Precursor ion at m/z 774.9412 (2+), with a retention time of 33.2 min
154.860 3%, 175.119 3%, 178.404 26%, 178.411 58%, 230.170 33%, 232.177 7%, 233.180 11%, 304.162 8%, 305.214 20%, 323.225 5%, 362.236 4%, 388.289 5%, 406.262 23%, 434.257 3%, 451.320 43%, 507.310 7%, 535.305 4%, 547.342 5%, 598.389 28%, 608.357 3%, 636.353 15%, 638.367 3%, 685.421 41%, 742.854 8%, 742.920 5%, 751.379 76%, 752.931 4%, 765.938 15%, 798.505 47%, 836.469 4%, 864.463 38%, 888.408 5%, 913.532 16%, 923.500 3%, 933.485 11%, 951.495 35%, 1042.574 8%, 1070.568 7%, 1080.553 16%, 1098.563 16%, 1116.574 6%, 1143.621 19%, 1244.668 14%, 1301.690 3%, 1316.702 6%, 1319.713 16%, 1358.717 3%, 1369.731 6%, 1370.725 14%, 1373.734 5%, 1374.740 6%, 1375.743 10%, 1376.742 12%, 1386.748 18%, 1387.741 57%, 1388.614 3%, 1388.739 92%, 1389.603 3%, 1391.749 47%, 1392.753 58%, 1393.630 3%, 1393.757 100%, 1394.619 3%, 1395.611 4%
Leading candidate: (tmtpro)-TTEDLSFK(tmtpro), probability 90%
Molecular formula: C57[13C]14H115N11[15N]4O22; Calculated monoisotopic mass: 1547.8692 Da; Explained intensity: 42%; Backbone bonds with an ion: 7 of 7
Fragment annotation: 451.320 [y1] | 598.389 [y2] | 685.421 [y3] | 798.505 [y4] | 913.532 [y5] | 1042.574 [y6] | 1143.621 [y7] | 406.262 [b1] | 507.310 [b2] | 636.353 [b3] | 751.379 [b4] | 864.463 [b5] | 951.495 [b6] | 1098.563 [b7] | 933.485 [b6-H2O] | 1080.553 [b7-H2O] | 608.357 [a3] | 836.469 [a5] | 923.500 [a6] | 1070.568 [a7] | 765.938 [parent-H2O(2+)] | 305.214 [tag ion]

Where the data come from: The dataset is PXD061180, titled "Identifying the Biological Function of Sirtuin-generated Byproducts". Species sampled: Homo sapiens. Sample conditions: strain: HCT116; material: cell lysate; extract: soluble fraction after 48-58 °C heat gradient; multiplexed treatments: water control, O-acetyl-ADP-ribose, ADP-ribose, nicotinamide, NAD, AMP (1 mM each). The proteins were cleaved with trypsin. Instrument: Orbitrap Fusion Lumos; fragmentation: HCD.